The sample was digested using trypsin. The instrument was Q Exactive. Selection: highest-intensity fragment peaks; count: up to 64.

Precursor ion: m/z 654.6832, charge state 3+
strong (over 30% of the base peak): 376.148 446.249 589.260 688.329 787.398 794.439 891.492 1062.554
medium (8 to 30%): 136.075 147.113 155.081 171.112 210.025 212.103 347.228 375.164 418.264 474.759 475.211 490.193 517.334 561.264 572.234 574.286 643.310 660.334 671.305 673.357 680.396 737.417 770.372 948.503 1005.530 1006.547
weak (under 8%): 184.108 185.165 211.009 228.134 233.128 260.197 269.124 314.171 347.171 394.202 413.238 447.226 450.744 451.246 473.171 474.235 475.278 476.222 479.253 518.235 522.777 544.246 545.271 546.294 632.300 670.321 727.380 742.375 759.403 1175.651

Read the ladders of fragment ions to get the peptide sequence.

The neutral mass calculated from the precursor m/z 654.6832 and charge 3+ is 1961.028 Da.

y series read C-terminus first; origin at water plus a proton (19.018):
y1 147.113: +128.095 = K
y2 260.197: +113.084 = L/I
y3 347.228: +87.031 = S
y4 418.264: +71.036 = A
y5 517.334: +99.070 = V
y6 680.396: +163.062 = Y
y7 737.417: +57.021 = G
y8 794.439: +57.022 = G
y9 891.492: +97.053 = P
y(n) 1005.530: +114.038 = tentatively N, or G + G
y(n) 1062.554: +57.024 = G
Intact peptide (MH+) less the final y ion: 899.48 = a gap, left open

b ladder from the N-terminus, baseline proton = 1.007:
b2 212.103: +211.096 = possibly N + P
b3 375.164: +163.061 = Y
b4 490.193: +115.029 = D
b5 589.260: +99.067 = V
b6 688.329: +99.069 = V
b7 787.398: +99.069 = V

Across the two ladders, b 787.398 to the complement of y 1062.554: 113.09 = L/I

These singly charged ions give only part of the sequence: [gap 211.096]YDVVVLG[gap 114.038]PGGYVASLK. L = Leu or Ile.

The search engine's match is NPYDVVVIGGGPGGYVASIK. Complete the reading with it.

211.096 = NP (calculated 211.096)
114.038 = GG (calculated 114.043)
Total: 1961.026 Da calculated, 1961.028 Da from the precursor.

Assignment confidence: 99%
Marked peaks: 446.249 is y9++, 688.329 is b6, 794.439 is y8, 787.398 is b7, 1062.554 is y12, 589.260 is b5, 891.492 is y9, 376.148 is internal-PYD, 418.264 is y4, 490.193 is b4, 737.417 is y7, 1005.530 is y11, 147.113 is y1, 574.286 is internal-PYDVV, 375.164 is b3, 517.334 is y5, 671.305 is b6-NH3, 474.759 is y10++, 347.228 is y3, 155.081 is internal-GP, 572.234 is b5-NH3, 680.396 is y6, 212.103 is b2, 660.334 is a6, 561.264 is a5, 673.357 is internal-PYDVVV, 770.372 is b7-NH3, 136.075 is Y immonium, 171.112 is internal-IG, 474.235 is internal-PGGYV, 347.171 is a3, 545.271 is internal-PGGYVA, 228.134 is internal-IGG, 269.124 is internal-GGGP, 260.197 is y2, 413.238 is internal-DVVV, 759.403 is a7, 670.321 is b6-H2O, 314.171 is internal-DVV, 522.777 is y12-H2O++, 184.108 is a2